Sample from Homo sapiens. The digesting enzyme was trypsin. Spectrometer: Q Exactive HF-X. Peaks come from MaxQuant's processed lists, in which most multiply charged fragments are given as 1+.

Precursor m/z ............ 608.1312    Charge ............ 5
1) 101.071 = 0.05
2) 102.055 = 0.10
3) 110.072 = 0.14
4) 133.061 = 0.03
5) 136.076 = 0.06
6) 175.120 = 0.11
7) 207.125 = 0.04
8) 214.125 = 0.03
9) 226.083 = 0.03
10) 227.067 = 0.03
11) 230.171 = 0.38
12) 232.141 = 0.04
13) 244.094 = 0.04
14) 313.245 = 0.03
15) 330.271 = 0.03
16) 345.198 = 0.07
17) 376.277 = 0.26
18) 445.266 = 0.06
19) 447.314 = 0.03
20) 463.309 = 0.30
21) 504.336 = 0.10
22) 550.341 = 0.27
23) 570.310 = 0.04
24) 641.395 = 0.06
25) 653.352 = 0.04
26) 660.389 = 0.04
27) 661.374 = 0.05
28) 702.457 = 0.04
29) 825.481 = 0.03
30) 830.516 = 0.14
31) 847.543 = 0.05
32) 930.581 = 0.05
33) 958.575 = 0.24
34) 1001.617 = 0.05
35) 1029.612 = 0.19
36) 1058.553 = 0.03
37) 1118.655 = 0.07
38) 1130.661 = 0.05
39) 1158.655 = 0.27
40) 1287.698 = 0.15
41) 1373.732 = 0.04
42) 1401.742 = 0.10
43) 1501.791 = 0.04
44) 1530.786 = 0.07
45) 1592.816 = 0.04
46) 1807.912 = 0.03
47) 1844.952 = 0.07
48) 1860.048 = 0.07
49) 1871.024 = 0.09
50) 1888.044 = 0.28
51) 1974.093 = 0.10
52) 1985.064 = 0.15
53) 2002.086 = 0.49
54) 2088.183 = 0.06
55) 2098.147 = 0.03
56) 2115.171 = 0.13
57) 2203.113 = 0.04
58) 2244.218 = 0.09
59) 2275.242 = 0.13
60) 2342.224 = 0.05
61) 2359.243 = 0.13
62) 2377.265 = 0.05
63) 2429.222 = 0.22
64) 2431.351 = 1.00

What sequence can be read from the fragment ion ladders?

The precursor at m/z 608.1312, charge 5+, has a neutral mass of 3035.620 Da.

y series, C-terminal end first, starting from the mass of water plus a proton (19.018):
y1 376.277: +357.259 = K(+229.16)
y2 463.309: +87.032 = S
y3 550.341: +87.032 = S
MH+ - last y ion: 2486.29 = an open gap

b series | from N-terminus | start H+ (1.007):
b1 345.198: +344.191 = D with the terminal +229.16
b2 702.457: +357.259 = K(+229.16)
b3 830.516: +128.059 = Q
b4 958.575: +128.059 = Q
b5 1029.612: +71.037 = A
b6 1158.655: +129.043 = E
b7 1287.698: +129.043 = E
b8 1401.742: +114.044 = N
b9 1530.786: +129.044 = E
b10 1888.044: +357.258 = K(+229.16)
b11 2002.086: +114.042 = N
b12 2115.171: +113.085 = L/I
b13 2244.218: +129.047 = E
b14 2359.243: +115.025 = D

Given the precursor mass, the b ion at 2359.243 and the y ion at 550.341 break bonds that are 128.05 apart: Q

Result: [TMT6plex]-DK[TMT6plex]QQAEENEK[TMT6plex]NLEDQSSK[TMT6plex], 3035.618 Da (calculated). Note that the steps do not separate L from I.

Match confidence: very strong, 99%
Fragment ions: 376.28 is y1; 463.31 is y2; 550.34 is y3; 345.20 is b1; 702.46 is b2; 830.52 is b3; 958.58 is b4; 1029.61 is b5; 1158.66 is b6; 1287.70 is b7; 1401.74 is b8; 1530.79 is b9; 1888.04 is b10; 2002.09 is b11; 2115.17 is b12; 2244.22 is b13; 2359.24 is b14; 660.39 is y4-H2O; 661.37 is y4-NH3; 1871.02 is b10-NH3; 1985.06 is b11-NH3; 2098.15 is b12-NH3; 2342.22 is b14-NH3; 930.58 is a4; 1001.62 is a5; 1130.66 is a6; 1860.05 is a10; 1974.09 is a11; 226.08 is int. EN-H2O; 244.09 is int. EN; 101.07 is imm. Q; 102.06 is imm. E; 230.17 is intact tag